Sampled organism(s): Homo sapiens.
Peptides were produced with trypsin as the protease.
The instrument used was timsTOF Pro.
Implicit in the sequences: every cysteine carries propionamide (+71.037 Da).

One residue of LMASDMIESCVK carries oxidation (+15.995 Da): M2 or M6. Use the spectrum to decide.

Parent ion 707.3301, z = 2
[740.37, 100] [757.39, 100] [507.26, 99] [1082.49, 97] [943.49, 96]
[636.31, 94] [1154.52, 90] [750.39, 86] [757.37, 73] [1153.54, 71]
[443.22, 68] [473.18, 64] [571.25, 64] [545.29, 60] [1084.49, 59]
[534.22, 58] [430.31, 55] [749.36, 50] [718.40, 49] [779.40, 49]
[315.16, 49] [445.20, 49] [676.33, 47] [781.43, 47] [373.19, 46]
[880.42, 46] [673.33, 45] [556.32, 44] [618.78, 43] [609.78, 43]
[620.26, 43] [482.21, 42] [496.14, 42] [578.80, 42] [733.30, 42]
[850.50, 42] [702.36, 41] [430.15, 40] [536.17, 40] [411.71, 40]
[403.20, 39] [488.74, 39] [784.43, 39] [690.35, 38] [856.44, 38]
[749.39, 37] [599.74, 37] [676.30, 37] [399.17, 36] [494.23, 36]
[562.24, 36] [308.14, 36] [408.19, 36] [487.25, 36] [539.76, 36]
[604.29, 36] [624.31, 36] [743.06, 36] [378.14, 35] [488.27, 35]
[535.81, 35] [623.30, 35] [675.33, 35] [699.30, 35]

Ion(s) b5 at 534.22, y9 at 1082.49 and y10 at 1153.54: match for M2, no match for M6. The modification is assigned to M2: LM(ox)ASDMIESCVK.

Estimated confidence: 99%
Fragment ions: 507.26 y4, 636.31 y5, 749.39 y6, 880.42 y7, 1082.49 y9, 1153.54 y10, 534.22 b5, 403.20 y3-NH3, 675.33 precursor-CH4SO++